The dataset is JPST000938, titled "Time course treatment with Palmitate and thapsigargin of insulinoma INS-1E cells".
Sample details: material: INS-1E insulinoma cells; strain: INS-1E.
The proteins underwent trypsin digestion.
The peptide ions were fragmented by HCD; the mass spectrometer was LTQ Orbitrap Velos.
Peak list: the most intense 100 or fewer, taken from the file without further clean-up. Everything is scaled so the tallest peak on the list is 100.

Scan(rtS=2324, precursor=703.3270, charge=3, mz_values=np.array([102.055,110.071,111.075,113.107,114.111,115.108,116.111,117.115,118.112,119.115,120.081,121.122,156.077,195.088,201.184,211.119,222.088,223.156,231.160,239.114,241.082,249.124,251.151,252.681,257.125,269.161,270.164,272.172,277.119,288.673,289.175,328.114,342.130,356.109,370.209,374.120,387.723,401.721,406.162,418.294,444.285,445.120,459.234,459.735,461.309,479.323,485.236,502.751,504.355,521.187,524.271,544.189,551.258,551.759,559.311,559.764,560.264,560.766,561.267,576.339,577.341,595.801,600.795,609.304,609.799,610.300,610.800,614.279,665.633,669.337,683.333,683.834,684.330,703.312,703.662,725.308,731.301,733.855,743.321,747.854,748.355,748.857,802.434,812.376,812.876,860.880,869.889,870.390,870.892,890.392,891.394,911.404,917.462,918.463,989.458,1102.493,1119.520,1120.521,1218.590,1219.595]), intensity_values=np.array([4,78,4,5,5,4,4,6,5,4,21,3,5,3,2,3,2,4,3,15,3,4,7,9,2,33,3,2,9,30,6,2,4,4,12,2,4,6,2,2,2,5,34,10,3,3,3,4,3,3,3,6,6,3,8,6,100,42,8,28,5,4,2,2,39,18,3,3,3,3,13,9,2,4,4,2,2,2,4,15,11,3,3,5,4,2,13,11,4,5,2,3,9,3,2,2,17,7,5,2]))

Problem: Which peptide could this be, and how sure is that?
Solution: (+304.21)-RDPEDSDVFEEDTHL
Match confidence: confident, 99%

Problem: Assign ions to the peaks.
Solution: 560.26 -> b(7)²⁺, 110.07 -> immonium H, 560.77 -> b(7)²⁺ M+1, 609.80 -> b(8)²⁺, 459.23 -> b(5)²⁺, 269.16 -> y(2), 288.67 -> b(2)²⁺, 576.34 -> b(2), 610.30 -> b(8)²⁺ M+1, 1119.52 -> b(7), 747.85 -> b(10)²⁺, 239.11 -> internal-TH, 869.89 -> b(12)²⁺, 683.33 -> b(9)²⁺, 370.21 -> y(3), 748.36 -> b(10)²⁺ M+1, 870.39 -> b(12)²⁺ M+1, 459.74 -> b(5)²⁺ M+1, 277.12 -> internal-FE, 917.46 -> b(5), 683.83 -> b(9)²⁺ M+1, 559.31 -> b(2)-NH3, 561.27 -> b(7)²⁺ M+2, 251.15 -> y(2)-H2O, 1120.52 -> b(7) M+1, 551.26 -> b(7)-H2O²⁺, 544.19 -> internal-PEDSD, 401.72 -> b(4)²⁺, 289.18 -> b(2)²⁺ M+1, 117.12 -> tag reporter, 1218.59 -> b(8), 113.11 -> tag reporter, 118.11 -> tag reporter, 812.38 -> b(11)²⁺, 577.34 -> b(2) M+1, 114.11 -> tag reporter, 890.39 -> y(7), 249.12 -> internal-FE-CO, 502.75 -> b(6)²⁺, 111.08 -> immonium H M+1, 870.89 -> b(12)²⁺ M+2, 119.12 -> tag reporter, 342.13 -> internal-DPE, 743.32 -> y(6), 356.11 -> internal-EED-H2O, 116.11 -> tag reporter, 102.06 -> immonium E, 115.11 -> tag reporter, 812.88 -> b(11)²⁺ M+1, 121.12 -> tag reporter, 270.16 -> y(2) M+1, 610.80 -> b(8)²⁺ M+2, 614.28 -> y(5), 551.76 -> b(7)-H2O²⁺ M+1, 748.86 -> b(10)²⁺ M+2, 211.12 -> internal-TH-CO, 918.46 -> b(5) M+1, 802.43 -> b(4), 911.40 -> b(13)-H2O²⁺, 231.16 -> b(1)²⁺, 521.19 -> internal-FEED, 485.24 -> y(4), 461.31 -> b(1), 406.16 -> internal-FEE, 600.80 -> b(8)-H2O²⁺, 684.33 -> b(9)²⁺ M+2, 860.88 -> b(12)-H2O²⁺, 1219.60 -> b(8) M+1, 1102.49 -> b(7)-NH3, 725.31 -> y(6)-H2O, 891.39 -> y(7) M+1, 989.46 -> y(8), 374.12 -> internal-EED

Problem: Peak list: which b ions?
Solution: b1, b2, b4, b5, b6, b7, b8, b9, b10, b11 and b12.

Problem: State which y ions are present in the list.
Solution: y2, y3, y4, y5, y6, y7 and y8.